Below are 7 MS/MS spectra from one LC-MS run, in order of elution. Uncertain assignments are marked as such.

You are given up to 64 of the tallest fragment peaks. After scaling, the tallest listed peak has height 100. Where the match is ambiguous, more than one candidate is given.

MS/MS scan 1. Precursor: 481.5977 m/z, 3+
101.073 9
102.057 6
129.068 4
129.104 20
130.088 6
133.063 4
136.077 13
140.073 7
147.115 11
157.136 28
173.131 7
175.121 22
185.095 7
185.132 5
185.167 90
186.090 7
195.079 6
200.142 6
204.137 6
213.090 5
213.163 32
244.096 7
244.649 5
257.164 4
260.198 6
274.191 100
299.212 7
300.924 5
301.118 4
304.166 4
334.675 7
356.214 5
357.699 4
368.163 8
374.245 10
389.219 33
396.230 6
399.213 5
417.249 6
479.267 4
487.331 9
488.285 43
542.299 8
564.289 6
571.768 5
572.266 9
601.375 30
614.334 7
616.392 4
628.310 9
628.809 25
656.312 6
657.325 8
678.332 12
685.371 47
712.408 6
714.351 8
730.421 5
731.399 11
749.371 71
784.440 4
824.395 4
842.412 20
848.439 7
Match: KVANEN[Deamidated]GQIVDVR
Est. probability: 98%
Other possibilities: nothing close
Precursor mass error: +13.0 ppm
Backbone bonds with an ion: 9 of 12
Measured neutral mass: 1441.771 Da
Assigned peaks: 274.191 -> y2, 488.285 -> y4, 389.219 -> y3, 601.375 -> y5, 175.121 -> y1, 842.412 -> b8, 101.073 -> immonium Q, 542.299 -> b5, 657.325 -> b6, 714.351 -> b7, 299.212 -> b3, 102.057 -> immonium E, 396.230 -> b4-NH3, 712.408 -> y6-NH3, 244.649 -> y4^2, 356.214 -> y6-H2O^2, 301.118 -> N[Deamidated]GQ internal, 824.395 -> b8-H2O, 257.164 -> y2-NH3

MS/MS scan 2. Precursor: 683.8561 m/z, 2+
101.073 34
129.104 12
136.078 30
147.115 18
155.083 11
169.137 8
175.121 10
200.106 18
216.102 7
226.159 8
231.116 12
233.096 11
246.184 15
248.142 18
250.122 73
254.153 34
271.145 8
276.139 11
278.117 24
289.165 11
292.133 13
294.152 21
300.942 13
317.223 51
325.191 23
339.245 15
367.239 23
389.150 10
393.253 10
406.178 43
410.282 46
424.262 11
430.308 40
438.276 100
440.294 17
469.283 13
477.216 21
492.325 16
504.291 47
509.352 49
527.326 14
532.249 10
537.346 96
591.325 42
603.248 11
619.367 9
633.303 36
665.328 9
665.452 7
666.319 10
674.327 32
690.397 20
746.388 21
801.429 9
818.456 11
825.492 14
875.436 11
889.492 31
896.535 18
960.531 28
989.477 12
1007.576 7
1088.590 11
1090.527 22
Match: NYQAAQVSPIM[Oxidation]K as its M+1 isotope
Est. probability: 99%
Other possibilities: nothing close
Backbone bonds with an ion: 9 of 11
Measured neutral mass: 1365.698 Da (M+1 peak)
Assigned peaks: 250.122 -> a2, 504.291 -> y4, 406.178 -> b3, 591.325 -> y5, 101.073 -> immonium Q, 889.492 -> y8, 136.078 -> immonium Y, 960.531 -> y9, 278.117 -> b2, 294.152 -> y2, 477.216 -> b4, 690.397 -> y6, 896.535 -> y9-CH4SO, 147.115 -> y1, 440.294 -> y4-CH4SO, 825.492 -> y8-CH4SO, 527.326 -> y5-CH4SO, 129.104 -> y1-H2O, 1088.590 -> y10, 818.456 -> y7, 389.150 -> b3-NH3, 801.429 -> y7-NH3, 271.145 -> QAA internal

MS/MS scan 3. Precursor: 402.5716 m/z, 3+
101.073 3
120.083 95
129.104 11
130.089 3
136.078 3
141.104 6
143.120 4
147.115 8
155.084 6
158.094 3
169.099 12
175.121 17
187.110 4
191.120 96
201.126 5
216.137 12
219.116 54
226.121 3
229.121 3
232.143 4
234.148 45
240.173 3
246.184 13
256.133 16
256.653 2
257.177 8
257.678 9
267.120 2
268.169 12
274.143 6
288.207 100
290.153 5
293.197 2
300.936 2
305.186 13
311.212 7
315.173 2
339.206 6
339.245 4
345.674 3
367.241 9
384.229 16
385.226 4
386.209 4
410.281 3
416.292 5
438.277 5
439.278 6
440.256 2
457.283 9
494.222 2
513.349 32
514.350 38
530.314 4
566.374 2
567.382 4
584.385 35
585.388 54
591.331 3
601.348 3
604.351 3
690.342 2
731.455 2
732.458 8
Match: KTNLFAQGLGR as its M+1 isotope
Est. probability: 65%
Other possibilities: nothing close
Measured neutral mass: 1204.693 Da (M+1 peak)
Assigned peaks: 120.083 -> immonium F, 175.121 -> y1, 457.283 -> b4, 530.314 -> y5, 232.143 -> y2, 385.226 -> y4-NH3, 604.351 -> b5, 601.348 -> y6, 158.094 -> y1-NH3, 101.073 -> immonium Q, 440.256 -> b4-NH3

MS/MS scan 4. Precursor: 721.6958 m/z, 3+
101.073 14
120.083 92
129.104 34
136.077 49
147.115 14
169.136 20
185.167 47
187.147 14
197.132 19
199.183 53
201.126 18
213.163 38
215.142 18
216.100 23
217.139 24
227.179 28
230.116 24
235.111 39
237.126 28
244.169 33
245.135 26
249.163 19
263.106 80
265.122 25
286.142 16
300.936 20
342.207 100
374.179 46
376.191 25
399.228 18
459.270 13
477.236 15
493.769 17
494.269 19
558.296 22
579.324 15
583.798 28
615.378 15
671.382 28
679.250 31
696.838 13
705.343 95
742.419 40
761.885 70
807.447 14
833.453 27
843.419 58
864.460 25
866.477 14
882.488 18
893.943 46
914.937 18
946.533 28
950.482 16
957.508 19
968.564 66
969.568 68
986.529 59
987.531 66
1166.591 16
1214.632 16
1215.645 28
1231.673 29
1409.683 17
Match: AGTMTTVHAYTASQALQDAPK as its M+1 isotope
Est. probability: 65%
Other possibilities: nothing close
Measured neutral mass: 2162.066 Da (M+1 peak)
Assigned peaks: 136.077 -> immonium Y, 742.419 -> y7, 129.104 -> y1-H2O, 244.169 -> y2, 671.382 -> y6, 230.116 -> b3, 558.296 -> y5, 957.508 -> y9, 101.073 -> a2, 147.115 -> y1

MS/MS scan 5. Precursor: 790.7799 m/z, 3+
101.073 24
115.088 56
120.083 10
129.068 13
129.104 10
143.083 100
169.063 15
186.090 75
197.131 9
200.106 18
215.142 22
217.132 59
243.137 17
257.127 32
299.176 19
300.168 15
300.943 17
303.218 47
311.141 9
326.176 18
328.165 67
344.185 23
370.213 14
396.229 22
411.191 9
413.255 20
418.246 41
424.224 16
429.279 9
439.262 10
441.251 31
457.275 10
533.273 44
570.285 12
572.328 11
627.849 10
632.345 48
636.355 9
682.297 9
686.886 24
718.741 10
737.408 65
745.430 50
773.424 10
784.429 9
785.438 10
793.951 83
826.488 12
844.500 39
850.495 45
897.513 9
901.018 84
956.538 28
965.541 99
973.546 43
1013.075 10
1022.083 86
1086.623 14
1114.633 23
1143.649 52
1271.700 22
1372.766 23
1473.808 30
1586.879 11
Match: VAGQ[Deamidated]LEALLTTQGLEVLVDDRK as its M+1 isotope
Est. probability: 70%
Other possibilities: VAGQLEALLTTQGLEVLVDDRK as its M+2 isotope (confidence 20%)
A deamidated peptide is hard to tell from a heavier isotope of the unmodified one.
Measured neutral mass: 2369.318 Da (M+1 peak)
Assigned peaks for the leading candidate: 793.951 -> y14^2, 737.408 -> y13^2, 1143.649 -> y10, 745.430 -> y6, 632.345 -> y5, 303.218 -> y2, 850.495 -> y15^2, 533.273 -> y4, 973.546 -> y8, 418.246 -> y3, 844.500 -> y7, 1473.808 -> y13, 101.073 -> immonium Q, 686.886 -> y12^2, 1372.766 -> y12, 1271.700 -> y11, 299.176 -> QGL internal, 1086.623 -> y9, 826.488 -> y7-H2O, 1586.879 -> y14, 572.328 -> y10^2, 785.438 -> y14-NH3^2, 627.849 -> y11-NH3^2, 129.104 -> y1-H2O, 429.279 -> LLTT internal, 636.355 -> y11^2

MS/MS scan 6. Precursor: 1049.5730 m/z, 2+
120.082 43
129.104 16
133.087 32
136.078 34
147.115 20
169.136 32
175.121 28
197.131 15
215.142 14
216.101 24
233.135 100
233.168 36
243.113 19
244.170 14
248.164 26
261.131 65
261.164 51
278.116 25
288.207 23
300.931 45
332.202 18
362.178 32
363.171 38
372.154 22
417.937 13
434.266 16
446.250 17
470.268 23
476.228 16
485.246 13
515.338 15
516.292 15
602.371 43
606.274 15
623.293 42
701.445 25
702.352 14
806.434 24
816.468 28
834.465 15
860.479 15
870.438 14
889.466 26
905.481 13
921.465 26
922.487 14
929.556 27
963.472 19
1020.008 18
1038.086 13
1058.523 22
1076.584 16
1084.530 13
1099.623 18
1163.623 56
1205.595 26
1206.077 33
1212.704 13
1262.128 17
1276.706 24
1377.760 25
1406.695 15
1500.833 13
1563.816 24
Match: FLATTGETLSM[Oxidation]LDVSNILR as its M+1 isotope
Est. probability: 90%
Other possibilities: nothing close
Backbone bonds with an ion: 14 of 18
Measured neutral mass: 2097.131 Da (M+1 peak)
Assigned peaks: 1163.623 -> y10, 261.164 -> b2, 602.371 -> y5, 120.082 -> immonium F, 233.168 -> a2, 816.468 -> y7, 175.121 -> y1, 929.556 -> y8, 1377.760 -> y12, 701.445 -> y6, 1276.706 -> y11, 1563.816 -> y14, 288.207 -> y2, 1099.623 -> y10-CH4SO, 332.202 -> b3, 1076.584 -> y9, 515.338 -> y4, 516.292 -> b5-H2O, 702.352 -> b7-H2O, 1212.704 -> y11-CH4SO

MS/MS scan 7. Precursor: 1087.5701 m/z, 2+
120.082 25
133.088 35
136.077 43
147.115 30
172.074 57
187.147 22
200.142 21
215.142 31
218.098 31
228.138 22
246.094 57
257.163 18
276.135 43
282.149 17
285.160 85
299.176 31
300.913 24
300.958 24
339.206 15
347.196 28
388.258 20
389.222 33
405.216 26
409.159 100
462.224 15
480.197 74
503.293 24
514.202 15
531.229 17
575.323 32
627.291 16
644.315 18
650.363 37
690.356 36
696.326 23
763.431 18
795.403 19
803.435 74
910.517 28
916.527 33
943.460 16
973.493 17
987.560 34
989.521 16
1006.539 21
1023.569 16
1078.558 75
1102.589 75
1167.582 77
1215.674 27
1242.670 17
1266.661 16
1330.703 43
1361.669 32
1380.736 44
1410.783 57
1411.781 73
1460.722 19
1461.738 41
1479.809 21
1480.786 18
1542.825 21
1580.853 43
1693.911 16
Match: NMYAITVNDQIFIFDAGLK as its M+1 isotope
Est. probability: 99%
Other possibilities: nothing close
Backbone bonds with an ion: 11 of 18
Measured neutral mass: 2173.126 Da (M+1 peak)
Assigned peaks: 409.159 -> b3, 1078.558 -> p-NH3^2, 480.197 -> b4, 246.094 -> b2, 1380.736 -> y12, 1580.853 -> y14, 136.077 -> immonium Y, 650.363 -> y6, 389.222 -> QIF internal, 218.098 -> a2, 147.115 -> y1, 910.517 -> y8, 120.082 -> immonium F, 503.293 -> y9-H2O^2, 1479.809 -> y13, 388.258 -> y4, 763.431 -> y7, 1693.911 -> y15

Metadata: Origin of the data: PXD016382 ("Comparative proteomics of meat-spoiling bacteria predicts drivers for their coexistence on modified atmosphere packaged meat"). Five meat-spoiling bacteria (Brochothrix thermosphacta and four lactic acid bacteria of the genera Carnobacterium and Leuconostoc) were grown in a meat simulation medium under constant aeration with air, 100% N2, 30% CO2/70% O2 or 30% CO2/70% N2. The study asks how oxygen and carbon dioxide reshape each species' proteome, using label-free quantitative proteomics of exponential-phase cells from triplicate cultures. Experimental condition: material: bacterial cells; medium: meat simulation medium; time: exponential growth phase. Protease used: trypsin. Recorded with HCD fragmentation (instrument: Q Exactive HF-X).